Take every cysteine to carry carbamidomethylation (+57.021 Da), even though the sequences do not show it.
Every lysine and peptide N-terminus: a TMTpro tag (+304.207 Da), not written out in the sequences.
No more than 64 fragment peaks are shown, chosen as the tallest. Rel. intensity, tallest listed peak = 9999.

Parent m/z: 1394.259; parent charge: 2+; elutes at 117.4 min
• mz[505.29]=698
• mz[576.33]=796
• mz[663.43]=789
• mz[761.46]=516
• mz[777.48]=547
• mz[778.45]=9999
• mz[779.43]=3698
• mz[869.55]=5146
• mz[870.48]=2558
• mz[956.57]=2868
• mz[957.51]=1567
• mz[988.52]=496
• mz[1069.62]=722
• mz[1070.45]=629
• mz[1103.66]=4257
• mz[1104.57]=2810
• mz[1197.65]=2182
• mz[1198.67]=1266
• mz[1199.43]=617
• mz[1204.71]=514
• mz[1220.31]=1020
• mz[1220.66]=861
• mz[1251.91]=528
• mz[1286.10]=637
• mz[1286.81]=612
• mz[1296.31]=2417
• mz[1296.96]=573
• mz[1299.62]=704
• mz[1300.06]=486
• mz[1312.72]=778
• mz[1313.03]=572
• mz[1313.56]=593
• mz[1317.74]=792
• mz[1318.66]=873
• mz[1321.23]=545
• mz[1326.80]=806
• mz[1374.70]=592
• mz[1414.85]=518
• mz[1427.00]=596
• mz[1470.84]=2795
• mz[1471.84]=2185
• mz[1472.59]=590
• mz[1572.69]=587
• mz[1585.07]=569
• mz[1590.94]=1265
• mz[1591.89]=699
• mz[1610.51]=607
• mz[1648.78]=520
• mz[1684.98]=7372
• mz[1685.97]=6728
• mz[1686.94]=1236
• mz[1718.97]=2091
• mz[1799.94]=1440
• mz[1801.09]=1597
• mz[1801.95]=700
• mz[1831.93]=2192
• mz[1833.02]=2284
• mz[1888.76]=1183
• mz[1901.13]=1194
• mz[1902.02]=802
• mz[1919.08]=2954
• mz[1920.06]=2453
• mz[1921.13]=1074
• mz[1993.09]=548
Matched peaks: 505.29 -> b2, 576.33 -> b3, 663.43 -> b4, 761.46 -> b5-NH3, 778.45 -> b5, 779.43 -> b5 M+1, 869.55 -> y9, 870.48 -> y9 M+1, 956.57 -> y10, 957.51 -> y10 M+1, 988.52 -> b7, 1069.62 -> y11, 1103.66 -> b8, 1104.57 -> b8 M+1, 1197.65 -> y13, 1198.67 -> y13 M+1, 1204.71 -> b9, 1299.62 -> b10-H2O, 1317.74 -> b10, 1326.80 -> y14, 1374.70 -> b11, 1470.84 -> y16, 1471.84 -> y16 M+1, 1590.94 -> b13, 1591.89 -> b13 M+1, 1684.98 -> y18, 1685.97 -> y18 M+1, 1718.97 -> b15, 1799.94 -> y19, 1801.09 -> y19 M+1, 1831.93 -> b16, 1833.02 -> b16 M+1, 1901.13 -> b17-H2O, 1902.02 -> b17-H2O M+1, 1919.08 -> b17, 1920.06 -> b17 M+1, 1993.09 -> y21-NH3
ID: VTASDPLDTLGSEGALSPGGVASLLR - 0.99
PTMs: only the fixed ones; Elemental formula: C114[13C]7H204N30[15N]2O42; Calculated monoisotopic mass: 2786.4986 Da; Intensity explained: 80%; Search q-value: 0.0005; From protein: Uncharacterized protein (LOC723314, H9H2P7); Protein positions: 814-839; Protein's organism: Macaca mulatta; Neutral mass: 2786.503 Da; Order taken from the database: V1-T2, P6-L7, G14-A15, P18-R26

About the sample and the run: The specimen is from Macaca mulatta. Seminal fluid proteins digested on S-Trap micro with trypsin, labelled with TMTpro 18-plex in two plexes with pooled references; 2D reversed-phase fractionation (20 fractions), 140-min LC, Orbitrap Fusion SPS-MS3. Experimental condition: run type: fraction series; material: seminal fluid; mixed conditions: pre-THC, moderate THC, heavy THC and post-discontinuation samples plus pooled reference. Protease for the digest: trypsin. Acquired on Orbitrap Fusion. MS2 resolution: low (0.5 m/z tolerance).